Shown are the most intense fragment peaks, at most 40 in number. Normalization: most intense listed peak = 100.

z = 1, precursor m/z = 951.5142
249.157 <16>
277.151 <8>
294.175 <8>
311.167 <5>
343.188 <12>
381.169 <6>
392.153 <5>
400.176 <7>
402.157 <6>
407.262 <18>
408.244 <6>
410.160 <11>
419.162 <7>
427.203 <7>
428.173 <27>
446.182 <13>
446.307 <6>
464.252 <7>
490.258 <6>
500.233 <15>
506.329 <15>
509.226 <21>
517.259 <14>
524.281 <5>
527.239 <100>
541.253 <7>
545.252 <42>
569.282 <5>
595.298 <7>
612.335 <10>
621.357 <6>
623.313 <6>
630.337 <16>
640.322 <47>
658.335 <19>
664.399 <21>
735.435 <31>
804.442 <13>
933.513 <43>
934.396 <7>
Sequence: SEAGTVLKF
Reliability: very strong, 99%
Molecular formula: C43H70N10O14; Monoisotopic mass: 950.5073 Da; Precursor error: -0.4 ppm; Matched intensity: 59%; Backbone bonds with an ion: 5 of 8; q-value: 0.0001; Observed mass: 950.507 Da; Order not shown by the fragments: S1-E2, G4-T5, K8-F9
Peak labels:
- 294.175: y2
- 407.262: y3
- 428.173: b5-H2O
- 446.182: b5
- 506.329: y4
- 517.259: a6
- 527.239: b6-H2O
- 545.252: b6
- 630.337: a7
- 640.322: b7-H2O
- 658.335: b7
- 664.399: y6
- 735.435: y7

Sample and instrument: Sample source (organism): Homo sapiens. Sample details: material: pleural effusion cells; clinical group: epithelioid malignant pleural mesothelioma; extract: HLA class I peptides (W6/32 immunoprecipitation). Prep note: protease digestion skipped. Spectrometer: Bruker Daltonics timsTOF series.